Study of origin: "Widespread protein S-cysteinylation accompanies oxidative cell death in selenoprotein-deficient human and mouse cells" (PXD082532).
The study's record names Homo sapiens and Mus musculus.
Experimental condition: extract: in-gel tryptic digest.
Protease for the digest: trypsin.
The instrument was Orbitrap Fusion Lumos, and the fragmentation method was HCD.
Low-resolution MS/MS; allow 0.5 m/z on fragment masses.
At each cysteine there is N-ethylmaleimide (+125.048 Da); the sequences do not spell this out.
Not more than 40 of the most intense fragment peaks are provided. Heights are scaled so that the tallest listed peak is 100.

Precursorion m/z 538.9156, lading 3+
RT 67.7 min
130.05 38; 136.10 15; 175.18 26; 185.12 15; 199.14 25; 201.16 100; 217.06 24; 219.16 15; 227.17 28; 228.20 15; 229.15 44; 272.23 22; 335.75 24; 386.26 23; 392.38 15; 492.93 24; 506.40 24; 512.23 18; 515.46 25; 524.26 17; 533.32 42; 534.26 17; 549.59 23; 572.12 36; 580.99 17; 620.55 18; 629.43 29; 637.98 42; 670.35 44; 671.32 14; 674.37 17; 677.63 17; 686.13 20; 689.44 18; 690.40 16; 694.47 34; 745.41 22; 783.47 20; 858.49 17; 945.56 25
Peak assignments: 130.05 = b2^2 or y1-NH3, 335.75 = y5^2, 386.26 = b4, 392.38 = y6^2, 506.40 = y7^2, 533.32 = parent-H2O^3, 572.12 = y8^2, 670.35 = y5, 671.32 = y5 isotope, 783.47 = y6, 945.56 = b8
Sequences that fit:
1. (ac)-KSAGSMCITQFM(ox)K - 0.85
2. something unlisted - 0.15
Mods: acetylation on the N-terminus and oxidation on M12
Chemical formula: C68H111N17O22S3
Calculated mass: 1613.7252 Da
Precursor error: -0.1 ppm
Intensity explained: 30%
Bond coverage: 5 of 12
Protein: Chromatin assembly factor 1 subunit A (CHAF1A, Q13111)
Organism: Homo sapiens
Order not fixed by the main ion series: K1-G4, T9-K13